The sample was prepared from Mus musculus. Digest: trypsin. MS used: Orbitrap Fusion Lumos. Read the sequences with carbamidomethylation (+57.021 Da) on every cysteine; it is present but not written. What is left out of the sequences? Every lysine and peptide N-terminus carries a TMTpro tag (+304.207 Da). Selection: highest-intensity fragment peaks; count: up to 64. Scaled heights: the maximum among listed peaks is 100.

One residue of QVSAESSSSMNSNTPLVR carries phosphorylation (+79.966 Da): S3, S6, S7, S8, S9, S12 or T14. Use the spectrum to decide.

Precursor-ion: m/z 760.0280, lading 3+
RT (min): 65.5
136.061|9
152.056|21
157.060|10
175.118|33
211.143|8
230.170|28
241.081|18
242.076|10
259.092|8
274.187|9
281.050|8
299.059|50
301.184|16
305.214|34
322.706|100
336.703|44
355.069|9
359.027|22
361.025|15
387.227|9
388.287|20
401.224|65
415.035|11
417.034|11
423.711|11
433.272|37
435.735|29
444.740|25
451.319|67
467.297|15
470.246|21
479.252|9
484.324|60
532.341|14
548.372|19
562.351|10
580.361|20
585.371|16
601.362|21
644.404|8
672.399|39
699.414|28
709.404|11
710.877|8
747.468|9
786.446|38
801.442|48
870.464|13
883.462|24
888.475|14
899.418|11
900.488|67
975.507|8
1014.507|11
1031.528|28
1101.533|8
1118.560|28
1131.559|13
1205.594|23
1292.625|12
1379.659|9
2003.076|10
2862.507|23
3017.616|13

Fits S3, not S6: b_5+ at 899.418 and y_13+ at 1379.659. The fragment evidence, b_5+ at 899.418, y_12+ at 1292.625 and y_13+ at 1379.659, agrees with S3 but not with S7. The signal assigned to b_5+ at 899.418, y_11+ at 1205.594 and y_12+ at 1292.625 is compatible with S3 and not with S8. The peptide is QVS[+79.9663]AESSSSMNSNTPLVR, with the modification on S3.

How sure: very strong, 99%
Interpreted peaks: 175.118 (y_1+) | 274.187 (y_2+) | 484.324 (y_4+) | 585.371 (y_5+) | 699.414 (y_6+) | 786.446 (y_7+) | 900.488 (y_8+) | 1031.528 (y_9+) | 1118.560 (y_10+) | 1205.594 (y_11+) | 1292.625 (y_12+) | 1379.659 (y_13+) | 433.272 (b_1+) | 532.341 (b_2+) | 899.418 (b_5+) | 467.297 (y_4-NH3+) | 883.462 (y_8-NH3+) | 1014.507 (y_9-NH3+) | 1101.533 (y_10-NH3+) | 601.362 (b_3-H3PO4+) | 672.399 (b_4-H3PO4+) | 801.442 (b_5-H3PO4+) | 888.475 (b_6-H3PO4+) | 975.507 (b_7-H3PO4+) | 211.143 (PL internal) | 305.214 (tag ion)